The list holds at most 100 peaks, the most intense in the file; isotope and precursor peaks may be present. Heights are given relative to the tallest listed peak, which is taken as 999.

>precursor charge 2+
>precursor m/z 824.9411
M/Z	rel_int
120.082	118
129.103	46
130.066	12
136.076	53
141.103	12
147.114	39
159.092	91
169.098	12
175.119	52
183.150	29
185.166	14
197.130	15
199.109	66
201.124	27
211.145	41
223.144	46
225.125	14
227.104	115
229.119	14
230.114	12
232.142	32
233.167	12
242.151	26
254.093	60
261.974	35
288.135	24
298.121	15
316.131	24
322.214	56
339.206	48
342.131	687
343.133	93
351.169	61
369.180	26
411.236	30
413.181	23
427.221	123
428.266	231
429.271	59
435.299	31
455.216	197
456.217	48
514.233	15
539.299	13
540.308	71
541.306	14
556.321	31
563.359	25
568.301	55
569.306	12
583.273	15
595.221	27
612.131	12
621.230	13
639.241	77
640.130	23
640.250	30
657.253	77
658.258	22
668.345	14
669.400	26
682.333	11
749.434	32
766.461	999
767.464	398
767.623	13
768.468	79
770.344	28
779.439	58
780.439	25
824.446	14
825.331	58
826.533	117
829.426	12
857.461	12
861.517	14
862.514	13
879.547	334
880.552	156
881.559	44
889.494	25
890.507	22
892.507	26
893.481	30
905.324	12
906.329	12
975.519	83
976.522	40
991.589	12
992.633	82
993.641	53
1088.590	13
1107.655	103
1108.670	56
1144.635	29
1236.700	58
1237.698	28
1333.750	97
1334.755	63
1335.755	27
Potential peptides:
  [Formyl]-TWPEDILPLQPVGR	very likely
Elemental formula: C76H117N19O22
Calculated mass: 1647.8621 Da
Precursor error: +3.4 ppm
Bonds covered: 11 of 13
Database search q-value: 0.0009
Stretches of unproven order: T1-W2, P11-V12
Fragment assignments:
* 159.092 = W immonium
* 175.119 = y1
* 183.150 = internal LP-CO
* 197.130 = internal PV
* 199.109 = internal PE-CO
* 201.124 = internal DI-CO
* 211.145 = internal LP
* 227.104 = internal PE
* 229.119 = internal DI
* 232.142 = y2
* 242.151 = internal LQ
* 288.135 = a2
* 298.121 = b2-H2O
* 316.131 = b2
* 339.206 = internal PLQ
* 342.131 = internal PED
* 343.133 = internal PED isotope
* 411.236 = y4-NH3
* 413.181 = b3
* 428.266 = y4
* 429.271 = y4 isotope
* 455.216 = internal PEDI
* 456.217 = internal PEDI isotope
* 539.299 = y5-NH3
* 556.321 = y5
* 568.301 = internal PEDIL
* 569.306 = internal PEDIL isotope
* 639.241 = b5-H2O
* 640.250 = b5-H2O isotope
* 657.253 = b5
* 658.258 = b5 isotope
* 669.400 = y6
* 749.434 = y7-NH3
* 766.461 = y7
* 767.464 = y7 isotope
* 768.468 = y7 2nd isotope
* 770.344 = b6
* 879.547 = y8
* 880.552 = y8 isotope
* 881.559 = y8 2nd isotope
* 992.633 = y9
* 993.641 = y9 isotope
* 1107.655 = y10
* 1236.700 = y11
* 1237.698 = y11 isotope
* 1333.750 = y12
* 1334.755 = y12 isotope
* 1335.755 = y12 2nd isotope

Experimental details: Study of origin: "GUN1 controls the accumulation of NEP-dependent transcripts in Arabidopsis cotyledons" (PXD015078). organism=Arabidopsis thaliana. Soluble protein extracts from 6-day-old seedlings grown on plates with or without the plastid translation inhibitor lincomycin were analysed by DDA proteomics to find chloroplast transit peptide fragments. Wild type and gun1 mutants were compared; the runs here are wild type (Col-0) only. Recorded for this sample: strain: Col-0; genotype: wild type; material: seedlings (cotyledons); treatment: lincomycin; time: 6 days after sowing; extract: soluble protein fraction. Digestion was done with trypsin. Run on Q Exactive.